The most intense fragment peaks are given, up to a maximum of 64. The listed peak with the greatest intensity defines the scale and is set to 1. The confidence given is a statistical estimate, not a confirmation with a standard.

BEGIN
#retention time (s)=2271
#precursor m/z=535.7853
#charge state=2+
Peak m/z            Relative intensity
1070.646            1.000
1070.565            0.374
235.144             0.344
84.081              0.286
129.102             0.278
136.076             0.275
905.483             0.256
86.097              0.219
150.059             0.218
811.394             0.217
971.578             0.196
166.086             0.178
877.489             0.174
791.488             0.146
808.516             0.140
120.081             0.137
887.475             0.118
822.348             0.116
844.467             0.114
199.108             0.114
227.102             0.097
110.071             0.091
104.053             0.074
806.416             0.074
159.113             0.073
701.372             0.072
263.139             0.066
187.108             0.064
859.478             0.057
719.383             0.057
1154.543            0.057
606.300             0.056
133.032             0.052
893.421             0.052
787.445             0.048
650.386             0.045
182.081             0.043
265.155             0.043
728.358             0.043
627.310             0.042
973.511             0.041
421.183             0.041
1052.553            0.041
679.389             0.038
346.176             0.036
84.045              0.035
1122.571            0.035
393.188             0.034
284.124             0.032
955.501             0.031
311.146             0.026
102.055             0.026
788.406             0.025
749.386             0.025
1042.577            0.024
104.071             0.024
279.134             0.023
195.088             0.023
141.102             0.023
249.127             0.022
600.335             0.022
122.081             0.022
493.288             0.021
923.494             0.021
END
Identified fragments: 166.086: y(1) +F, 265.155: y(2) +V, 650.386: y(6), 787.445: y(7) +H, 844.467: y(8) +G, 973.511: y(9) +E, 227.102: b(2) +PE, 284.124: b(3) +G, 421.183: b(4) +H, 606.300: b(6) +GK, 719.383: b(7) +I, 806.416: b(8) +S, 905.483: b(9) +V, 955.501: y(9)-H2O, 701.372: b(7)-H2O, 788.406: b(8)-H2O, 887.475: b(9)-H2O, 199.108: a(2), 393.188: a(4), 877.489: a(9), 1070.565: p, 84.045: imm. E-H2O, 84.081: imm. K-NH3, 86.097: imm. L/I, 102.055: imm. E, 110.071: imm. H, 120.081: imm. F
Ranking:
  PEGHGKISVF [99%]
Modified residues: none | Formula: C49H75N13O14 | Monoisotopic mass: 1069.5556 Da | Error: +0.4 ppm | Share of listed intensity explained: 41% | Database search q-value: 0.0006 | Protein: Dystrobrevin alpha (DTNA, Q9Y4J8) | Position in protein: 121-130 | Species: Homo sapiens | Measured neutral mass: 1069.556 Da

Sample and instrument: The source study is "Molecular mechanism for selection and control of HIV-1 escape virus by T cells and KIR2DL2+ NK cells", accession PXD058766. Organisms in this study: Homo sapiens and Human immunodeficiency virus 1. Sample details: strain: CD4.221-C*12:02; material: B lymphoblastoid cells; treatment: HIV-1 NL4-3 PolV472A infection; genotype: virus Pol V472A mutant; time: 3 days post infection; extract: HLA class I peptides (W6/32 immunoprecipitation); fraction: odd fraction pool. Data were acquired on peptides that had not been treated with a protease. Analysis was carried out on Q Exactive HF.